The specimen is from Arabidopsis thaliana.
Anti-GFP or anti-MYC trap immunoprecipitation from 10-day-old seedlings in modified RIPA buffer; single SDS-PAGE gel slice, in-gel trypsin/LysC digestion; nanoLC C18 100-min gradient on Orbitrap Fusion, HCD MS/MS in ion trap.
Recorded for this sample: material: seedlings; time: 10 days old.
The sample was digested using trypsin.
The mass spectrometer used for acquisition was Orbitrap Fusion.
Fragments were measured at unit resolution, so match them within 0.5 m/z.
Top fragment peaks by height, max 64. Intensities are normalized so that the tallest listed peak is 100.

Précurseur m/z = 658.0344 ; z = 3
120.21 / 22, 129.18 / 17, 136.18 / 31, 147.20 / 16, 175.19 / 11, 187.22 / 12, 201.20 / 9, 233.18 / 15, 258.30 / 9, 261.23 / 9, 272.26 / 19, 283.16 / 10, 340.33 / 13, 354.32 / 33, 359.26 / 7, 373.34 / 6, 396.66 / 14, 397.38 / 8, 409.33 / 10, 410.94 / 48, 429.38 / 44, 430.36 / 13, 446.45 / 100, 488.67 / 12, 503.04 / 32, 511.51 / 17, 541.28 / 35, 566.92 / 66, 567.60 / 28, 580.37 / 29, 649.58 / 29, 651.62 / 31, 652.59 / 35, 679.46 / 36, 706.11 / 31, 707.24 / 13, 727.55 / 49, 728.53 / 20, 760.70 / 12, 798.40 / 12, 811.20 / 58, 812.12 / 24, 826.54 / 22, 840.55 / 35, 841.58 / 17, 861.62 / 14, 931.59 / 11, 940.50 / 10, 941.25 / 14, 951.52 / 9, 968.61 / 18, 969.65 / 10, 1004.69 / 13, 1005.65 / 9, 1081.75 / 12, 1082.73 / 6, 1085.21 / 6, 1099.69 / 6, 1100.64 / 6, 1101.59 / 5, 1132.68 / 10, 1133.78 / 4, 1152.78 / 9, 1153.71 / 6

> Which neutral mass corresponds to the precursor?
Taking the proton mass 1.00728 off the m/z and then multiplying by 3 gives 1971.081 Da.

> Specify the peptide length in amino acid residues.
17 residues in total.

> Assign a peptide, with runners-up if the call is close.
RHEHFLALQLGIQPGQK (high, 99%)

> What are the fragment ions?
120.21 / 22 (immonium F), 129.18 / 17 (a1 or y1-H2O), 136.18 / 31 (?), 147.20 / 16 (y1), 175.19 / 11 (?), 187.22 / 12 (?), 201.20 / 9 (?), 233.18 / 15 (?), 258.30 / 9 (y2-NH3), 261.23 / 9 (?), 272.26 / 19 (?), 283.16 / 10 (?), 340.33 / 13 (?), 354.32 / 33 (b5++), 359.26 / 7 (?), 373.34 / 6 (?), 396.66 / 14 (?), 397.38 / 8 (?), 409.33 / 10 (?), 410.94 / 48 (b6++), 429.38 / 44 (y4), 430.36 / 13 (y4 M+1), 446.45 / 100 (b7++), 488.67 / 12 (?), 503.04 / 32 (b8++), 511.51 / 17 (?), 541.28 / 35 (y10++), 566.92 / 66 (b9++ or b15+++), 567.60 / 28 (?), 580.37 / 29 (?), 649.58 / 29 (?), 651.62 / 31 (?), 652.59 / 35 (?), 679.46 / 36 (?), 706.11 / 31 (?), 707.24 / 13 (?), 727.55 / 49 (y7), 728.53 / 20 (y7 M+1), 760.70 / 12 (?), 798.40 / 12 (?), 811.20 / 58 (?), 812.12 / 24 (?), 826.54 / 22 (?), 840.55 / 35 (y8), 841.58 / 17 (y8 M+1), 861.62 / 14 (?), 931.59 / 11 (?), 940.50 / 10 (?), 941.25 / 14 (?), 951.52 / 9 (?), 968.61 / 18 (y9), 969.65 / 10 (y9 M+1), 1004.69 / 13 (b8), 1005.65 / 9 (b8 M+1), 1081.75 / 12 (y10), 1082.73 / 6 (y10 M+1), 1085.21 / 6 (?), 1099.69 / 6 (?), 1100.64 / 6 (?), 1101.59 / 5 (?), 1132.68 / 10 (b9), 1133.78 / 4 (b9 M+1), 1152.78 / 9 (y11), 1153.71 / 6 (y11 M+1)

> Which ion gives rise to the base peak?
m/z 446.45 is due to b7++, that is, the first 7 residues (RHEHFLA), charge 2+.

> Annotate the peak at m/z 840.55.
mz=840.55; ion=y8; description=the last 8 residues (LGIQPGQK), charge 1+

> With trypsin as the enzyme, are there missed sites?
1 (after R1).

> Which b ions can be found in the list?
b5, b6, b7, b8 and b9.